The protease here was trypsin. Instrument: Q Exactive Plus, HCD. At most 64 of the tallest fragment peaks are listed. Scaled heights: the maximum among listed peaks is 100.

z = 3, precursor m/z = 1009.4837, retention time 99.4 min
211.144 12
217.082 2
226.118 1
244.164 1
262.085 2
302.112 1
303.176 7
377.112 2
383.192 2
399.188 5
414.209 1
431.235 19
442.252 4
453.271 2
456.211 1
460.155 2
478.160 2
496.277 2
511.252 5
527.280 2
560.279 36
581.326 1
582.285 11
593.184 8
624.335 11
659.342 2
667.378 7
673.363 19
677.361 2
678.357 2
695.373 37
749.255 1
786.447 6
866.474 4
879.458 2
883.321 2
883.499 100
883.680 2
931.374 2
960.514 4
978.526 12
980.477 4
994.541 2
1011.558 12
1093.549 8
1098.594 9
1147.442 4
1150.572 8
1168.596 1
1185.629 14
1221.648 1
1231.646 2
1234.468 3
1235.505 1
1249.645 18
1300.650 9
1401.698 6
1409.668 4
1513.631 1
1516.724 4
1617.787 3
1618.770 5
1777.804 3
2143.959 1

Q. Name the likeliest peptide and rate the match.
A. LPPSTQAPSVN[Deamidated]GVC[Carbamidomethyl]TDTDSSQPLLEQQR [secure]

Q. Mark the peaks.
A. 211.144 -> b2; 217.082 -> internal-TD; 226.118 -> internal-QP; 262.085 -> internal-C[Carbamidomethyl]T; 303.176 -> y2; 377.112 -> internal-C[Carbamidomethyl]TD; 383.192 -> internal-PPST; 399.188 -> internal-PSVN[Deamidated]; 414.209 -> y3-NH3; 431.235 -> y3; 442.252 -> y7++; 453.271 -> internal-PLLE; 456.211 -> internal-PSVN[Deamidated]G; 478.160 -> internal-C[Carbamidomethyl]TDT; 496.277 -> b5; 511.252 -> internal-PPSTQ; 560.279 -> y4; 581.326 -> internal-PLLEQ; 582.285 -> internal-PPSTQA; 624.335 -> b6; 667.378 -> a7; 673.363 -> y5; 677.361 -> b7-H2O; 695.373 -> b7; 786.447 -> y6; 866.474 -> y7-NH3; 879.458 -> b9; 883.499 -> y7; 960.514 -> b10-H2O; 978.526 -> b10; 994.541 -> y8-NH3; 1011.558 -> y8; 1093.549 -> b11; 1098.594 -> y9; 1150.572 -> b12; 1168.596 -> y10-NH3; 1185.629 -> y10; 1221.648 -> a13; 1249.645 -> b13; 1300.650 -> y11; 1401.698 -> y12; 1409.668 -> b14; 1516.724 -> y13; 1777.804 -> y15; 2143.959 -> b21

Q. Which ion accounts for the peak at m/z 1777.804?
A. m/z 1777.804 is identified as y15, representing the last 15 residues (CTDTDSSQPLLEQQR), charge 1+.

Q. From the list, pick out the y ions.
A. y2, y3, y4, y5, y6, y7, y8, y9, y10, y11, y12, y13 and y15.

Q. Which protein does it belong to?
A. Spectrin beta chain (Sptbn2, Q68FG2), residues 2130 to 2157.

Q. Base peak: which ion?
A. m/z 883.499 is assigned as y7, that is, the last 7 residues (PLLEQQR), charge 1+.